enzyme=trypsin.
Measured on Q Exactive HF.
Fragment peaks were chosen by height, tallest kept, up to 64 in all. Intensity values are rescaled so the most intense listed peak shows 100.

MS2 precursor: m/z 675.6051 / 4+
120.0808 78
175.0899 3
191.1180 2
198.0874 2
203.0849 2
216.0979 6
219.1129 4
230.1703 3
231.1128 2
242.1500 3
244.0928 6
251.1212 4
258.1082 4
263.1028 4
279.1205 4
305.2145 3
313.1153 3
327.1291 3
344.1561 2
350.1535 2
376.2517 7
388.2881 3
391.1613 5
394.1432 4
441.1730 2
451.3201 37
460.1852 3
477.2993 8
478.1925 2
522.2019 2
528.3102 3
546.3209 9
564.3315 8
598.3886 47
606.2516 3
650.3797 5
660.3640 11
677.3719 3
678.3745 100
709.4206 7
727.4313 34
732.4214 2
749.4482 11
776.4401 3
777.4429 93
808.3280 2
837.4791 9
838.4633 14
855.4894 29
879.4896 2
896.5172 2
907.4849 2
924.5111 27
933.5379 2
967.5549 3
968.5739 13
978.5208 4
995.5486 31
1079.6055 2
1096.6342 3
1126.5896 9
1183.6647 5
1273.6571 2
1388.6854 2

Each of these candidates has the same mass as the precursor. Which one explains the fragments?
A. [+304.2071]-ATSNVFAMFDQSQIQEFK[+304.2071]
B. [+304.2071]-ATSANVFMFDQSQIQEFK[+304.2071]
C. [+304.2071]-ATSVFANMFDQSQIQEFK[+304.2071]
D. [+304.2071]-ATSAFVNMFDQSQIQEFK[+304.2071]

The answer is [+304.2071]-ATSNVFAMFDQSQIQEFK[+304.2071], option A. Matched ions (b and y): 17 for A, 14 for B, 14 for C and 14 for D.

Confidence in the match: 99%
Fragment matches: 451.3201 is y1 +K[+304.2071] | 598.3886 is y2 +F | 727.4313 is y3 +E | 855.4894 is y4 +Q | 968.5739 is y5 +I | 1096.6342 is y6 +Q | 1183.6647 is y7 +S | 376.2517 is b1 +[+304.2071]-A | 477.2993 is b2 +T | 564.3315 is b3 +S | 678.3745 is b4 +N | 777.4429 is b5 +V | 924.5111 is b6 +F | 995.5486 is b7 +A | 1126.5896 is b8 +M | 1273.6571 is b9 +F | 1388.6854 is b10 +D | 709.4206 is y3-H2O | 837.4791 is y4-H2O | 838.4633 is y4-NH3 | 1079.6055 is y6-NH3 | 546.3209 is b3-H2O | 660.3640 is b4-H2O | 907.4849 is b6-NH3 | 978.5208 is b7-NH3 | 650.3797 is a4 | 749.4482 is a5 | 896.5172 is a6 | 967.5549 is a7 | 175.0899 is int(AM-CO) | 191.1180 is int(FA-CO) | 198.0874 is int(QS-H2O) | 203.0849 is int(AM) | 216.0979 is int(QS) | 219.1129 is int(FA) | 242.1500 is int(QI) | 244.0928 is int(DQ) | 258.1082 is int(QE) | 263.1028 is int(FD) | 344.1561 is int(QSQ) | 350.1535 is int(FAM) | 391.1613 is int(FDQ) | 394.1432 is int(MFD) | 478.1925 is int(FDQS) | 522.2019 is int(MFDQ) | 120.0808 is immonium F | 305.2145 is tag ion